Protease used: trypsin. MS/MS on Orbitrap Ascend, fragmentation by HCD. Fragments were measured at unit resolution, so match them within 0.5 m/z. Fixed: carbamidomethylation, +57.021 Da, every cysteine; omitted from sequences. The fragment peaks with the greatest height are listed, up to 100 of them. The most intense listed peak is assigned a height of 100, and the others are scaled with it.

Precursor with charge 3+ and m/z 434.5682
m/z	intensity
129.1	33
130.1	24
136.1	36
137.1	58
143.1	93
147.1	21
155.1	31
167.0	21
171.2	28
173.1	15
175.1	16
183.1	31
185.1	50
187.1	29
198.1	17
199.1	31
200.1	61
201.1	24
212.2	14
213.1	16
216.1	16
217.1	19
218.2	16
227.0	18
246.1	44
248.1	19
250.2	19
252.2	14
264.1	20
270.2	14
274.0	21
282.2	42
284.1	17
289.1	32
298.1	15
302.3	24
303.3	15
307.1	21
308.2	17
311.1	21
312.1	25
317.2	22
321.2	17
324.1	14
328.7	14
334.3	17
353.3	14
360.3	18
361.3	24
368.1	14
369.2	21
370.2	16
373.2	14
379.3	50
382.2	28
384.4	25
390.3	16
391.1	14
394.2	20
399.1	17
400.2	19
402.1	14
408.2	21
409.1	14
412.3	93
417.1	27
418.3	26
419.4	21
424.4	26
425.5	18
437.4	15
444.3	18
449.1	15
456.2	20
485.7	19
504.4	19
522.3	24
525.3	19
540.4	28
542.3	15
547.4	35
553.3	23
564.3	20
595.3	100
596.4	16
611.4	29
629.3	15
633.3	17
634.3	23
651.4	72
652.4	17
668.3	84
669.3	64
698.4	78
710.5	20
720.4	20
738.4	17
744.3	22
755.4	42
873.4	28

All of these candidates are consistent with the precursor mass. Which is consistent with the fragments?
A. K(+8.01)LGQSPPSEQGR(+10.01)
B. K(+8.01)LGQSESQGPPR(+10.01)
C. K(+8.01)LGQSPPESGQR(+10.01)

The answer is B. Matched b and y ions stand at 8 for A, 12 for B and 7 for C.

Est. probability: 0.99
What each peak is: y6 or b6 = 651.4; y1 = 185.1; y3 = 379.3; y2 = 282.2; b5 = 522.3; y5 = 564.3; b5-H2O = 504.4; b2 = 250.2; b7 = 738.4